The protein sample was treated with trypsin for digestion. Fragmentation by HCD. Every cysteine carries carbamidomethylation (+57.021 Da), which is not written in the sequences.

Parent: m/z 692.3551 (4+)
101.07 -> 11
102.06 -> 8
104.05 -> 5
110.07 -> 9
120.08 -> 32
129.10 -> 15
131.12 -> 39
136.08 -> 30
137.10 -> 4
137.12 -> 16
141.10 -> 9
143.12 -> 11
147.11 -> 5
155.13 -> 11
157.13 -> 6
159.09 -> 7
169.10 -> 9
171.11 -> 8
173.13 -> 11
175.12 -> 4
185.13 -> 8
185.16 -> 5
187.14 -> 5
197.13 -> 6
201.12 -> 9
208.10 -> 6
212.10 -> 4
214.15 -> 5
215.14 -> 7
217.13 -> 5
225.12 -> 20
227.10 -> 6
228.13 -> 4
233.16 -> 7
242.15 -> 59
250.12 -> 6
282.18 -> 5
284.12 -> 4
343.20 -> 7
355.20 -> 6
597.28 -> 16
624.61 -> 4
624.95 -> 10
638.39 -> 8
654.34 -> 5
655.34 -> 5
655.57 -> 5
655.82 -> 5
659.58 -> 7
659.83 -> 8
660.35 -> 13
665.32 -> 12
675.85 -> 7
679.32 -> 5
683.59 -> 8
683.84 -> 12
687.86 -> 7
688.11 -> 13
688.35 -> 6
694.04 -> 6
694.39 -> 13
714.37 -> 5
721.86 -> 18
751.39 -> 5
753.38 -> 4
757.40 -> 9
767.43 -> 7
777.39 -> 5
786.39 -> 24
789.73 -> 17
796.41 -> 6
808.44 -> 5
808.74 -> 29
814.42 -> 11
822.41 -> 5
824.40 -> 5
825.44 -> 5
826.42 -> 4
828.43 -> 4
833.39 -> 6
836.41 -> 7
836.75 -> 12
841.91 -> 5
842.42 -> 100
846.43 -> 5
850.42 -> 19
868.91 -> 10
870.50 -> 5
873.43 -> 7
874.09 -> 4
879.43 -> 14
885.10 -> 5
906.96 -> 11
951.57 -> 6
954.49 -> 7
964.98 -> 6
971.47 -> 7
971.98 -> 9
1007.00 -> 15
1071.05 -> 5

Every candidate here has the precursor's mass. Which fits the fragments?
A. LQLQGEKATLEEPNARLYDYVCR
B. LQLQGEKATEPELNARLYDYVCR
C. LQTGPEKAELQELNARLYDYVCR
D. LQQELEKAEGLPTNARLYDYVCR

The answer is C, LQTGPEKAELQELNARLYDYVCR. Match counts for b and y ions: 6 for A, 8 for B, 19 for C and 6 for D.

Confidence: almost certain
Annotated peaks: {"y1": 175.12, "y4": 597.28, "y10++": 665.32, "y11++": 721.86, "y12++": 786.39, "y13++": 850.42, "y14++": 906.96, "y15++": 971.47, "y16++": 1007.00, "y17++": 1071.05, "y17+++": 714.37, "y19+++": 789.73, "y20+++": 808.74, "y21+++": 842.42, "y22+++": 885.10, "b2": 242.15, "b3": 343.20, "b8": 825.44, "b9": 954.49, "y12-H2O++": 777.39, "y13-NH3++": 841.91, "b2-NH3": 225.12, "a2": 214.15, "prec-H2O++++": 687.86, "int. PE": 227.10, "int. LN": 228.13, "int. GPE": 284.12, "int. PEK": 355.20, "Imm-Q": 101.07, "Imm-E": 102.06, "Imm-Y": 136.08, "prec-H2O++++ 13C": 688.11}